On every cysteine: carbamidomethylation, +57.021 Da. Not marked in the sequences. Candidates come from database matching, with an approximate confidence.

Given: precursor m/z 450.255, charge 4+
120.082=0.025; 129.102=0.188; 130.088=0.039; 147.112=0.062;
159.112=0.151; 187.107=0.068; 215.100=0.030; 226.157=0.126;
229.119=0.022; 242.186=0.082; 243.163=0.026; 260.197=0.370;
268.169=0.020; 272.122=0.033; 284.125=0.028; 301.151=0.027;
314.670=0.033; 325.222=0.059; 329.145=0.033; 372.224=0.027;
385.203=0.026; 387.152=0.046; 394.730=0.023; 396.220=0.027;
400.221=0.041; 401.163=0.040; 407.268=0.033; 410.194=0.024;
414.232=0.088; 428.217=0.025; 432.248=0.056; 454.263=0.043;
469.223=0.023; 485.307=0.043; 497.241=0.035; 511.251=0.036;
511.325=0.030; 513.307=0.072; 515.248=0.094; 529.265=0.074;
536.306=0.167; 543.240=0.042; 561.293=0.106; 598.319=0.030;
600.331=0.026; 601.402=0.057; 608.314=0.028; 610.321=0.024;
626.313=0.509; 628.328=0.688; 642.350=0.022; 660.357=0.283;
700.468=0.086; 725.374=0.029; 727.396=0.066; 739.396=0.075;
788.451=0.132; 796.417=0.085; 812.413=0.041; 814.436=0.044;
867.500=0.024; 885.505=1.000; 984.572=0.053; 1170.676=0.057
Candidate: LKGDVDVSVPKVEGDIK [firm, 99%]
Mods: none; Elemental formula: C79H136N20O27; Matched intensity: 83%; Bonds covered: 13 of 16; Stretches of unproven order: L1-K2, G3-D4, G14-D15
Fragment annotation:
| m/z | ion |
|---|---|
| 129.102 | y1-H2O |
| 130.088 | y1-NH3 |
| 147.112 | y1 |
| 159.112 | int VS-CO |
| 187.107 | int VS |
| 226.157 | int PK |
| 229.119 | int VE |
| 242.186 | b2 |
| 260.197 | y2 |
| 272.122 | int GDV |
| 301.151 | int KGD |
| 314.670 | b6^2 |
| 325.222 | int VPK |
| 387.152 | int GDVD |
| 394.730 | y7^2 |
| 396.220 | b4-H2O |
| 400.221 | int KGDV |
| 414.232 | b4 |
| 432.248 | y4 |
| 454.263 | int PKVE |
| 485.307 | a5 |
| 513.307 | b5 |
| 536.306 | y10^2 |
| 561.293 | y5 |
| 600.331 | a6 |
| 610.321 | b6-H2O |
| 626.313 | int PKVEGD |
| 628.328 | b6 |
| 642.350 | y6-H2O |
| 660.357 | y6 |
| 727.396 | b7 |
| 788.451 | y7 |
| 796.417 | b8-H2O |
| 814.436 | b8 |
| 867.500 | y8-H2O |
| 885.505 | y8 |
| 984.572 | y9 |
| 1170.676 | y11 |

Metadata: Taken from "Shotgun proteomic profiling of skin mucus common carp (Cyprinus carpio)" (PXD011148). This sample is of Cyprinus carpio origin. Sample details: material: skin mucus; treatment: Ichthyophthirius multifiliis exposure by cohabitation; time: 1 day post-exposure; group: exposed 1 day. Protease for the digest: trypsin. The spectra were recorded on TripleTOF 5600.